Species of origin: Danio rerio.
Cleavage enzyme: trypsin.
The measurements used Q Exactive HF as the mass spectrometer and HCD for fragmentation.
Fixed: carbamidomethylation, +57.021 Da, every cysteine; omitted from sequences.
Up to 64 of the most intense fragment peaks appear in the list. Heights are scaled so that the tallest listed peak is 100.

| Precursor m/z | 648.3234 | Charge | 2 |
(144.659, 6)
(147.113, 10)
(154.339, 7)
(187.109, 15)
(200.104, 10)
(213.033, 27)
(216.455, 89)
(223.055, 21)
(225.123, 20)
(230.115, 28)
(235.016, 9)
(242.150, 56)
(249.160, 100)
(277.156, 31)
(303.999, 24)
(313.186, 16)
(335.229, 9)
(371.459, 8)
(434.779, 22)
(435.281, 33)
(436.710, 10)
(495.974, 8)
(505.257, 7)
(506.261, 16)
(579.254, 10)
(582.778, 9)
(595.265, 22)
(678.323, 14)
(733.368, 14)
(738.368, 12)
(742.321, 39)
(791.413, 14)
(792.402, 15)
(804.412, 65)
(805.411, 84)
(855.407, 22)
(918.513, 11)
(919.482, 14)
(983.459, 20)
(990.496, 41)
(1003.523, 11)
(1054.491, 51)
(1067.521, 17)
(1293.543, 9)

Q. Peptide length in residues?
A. It contains 10 residues.

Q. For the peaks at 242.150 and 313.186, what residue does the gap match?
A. Taking the difference yields 71.036, in agreement with alanine (A), residue mass 71.037.

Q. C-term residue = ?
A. Arginine [R].

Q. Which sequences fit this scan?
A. LQAQIYQM[+15.9949]ER - confident

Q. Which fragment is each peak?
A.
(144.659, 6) none
(147.113, 10) none
(154.339, 7) none
(187.109, 15) none
(200.104, 10) none
(213.033, 27) none
(216.455, 89) none
(223.055, 21) none
(225.123, 20) b(2)-NH3
(230.115, 28) none
(235.016, 9) none
(242.150, 56) b(2)
(249.160, 100) none
(277.156, 31) none
(303.999, 24) none
(313.186, 16) b(3)
(335.229, 9) none
(371.459, 8) none
(434.779, 22) none
(435.281, 33) none
(436.710, 10) none
(495.974, 8) none
(505.257, 7) none
(506.261, 16) none
(579.254, 10) y(4)
(582.778, 9) y(9)-H2O++
(595.265, 22) none
(678.323, 14) y(5)-CH4SO
(733.368, 14) none
(738.368, 12) none
(742.321, 39) y(5)
(791.413, 14) none
(792.402, 15) none
(804.412, 65) none
(805.411, 84) none
(855.407, 22) y(6)
(918.513, 11) none
(919.482, 14) none
(983.459, 20) y(7)
(990.496, 41) y(8)-CH4SO
(1003.523, 11) none
(1054.491, 51) y(8)
(1067.521, 17) none
(1293.543, 9) none

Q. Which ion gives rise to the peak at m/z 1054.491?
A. The ion observed at m/z 1054.491 is y(8). It represents the last 8 residues (AQIYQMER), charge 1+.

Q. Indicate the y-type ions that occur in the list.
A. y4, y5, y6, y7 and y8.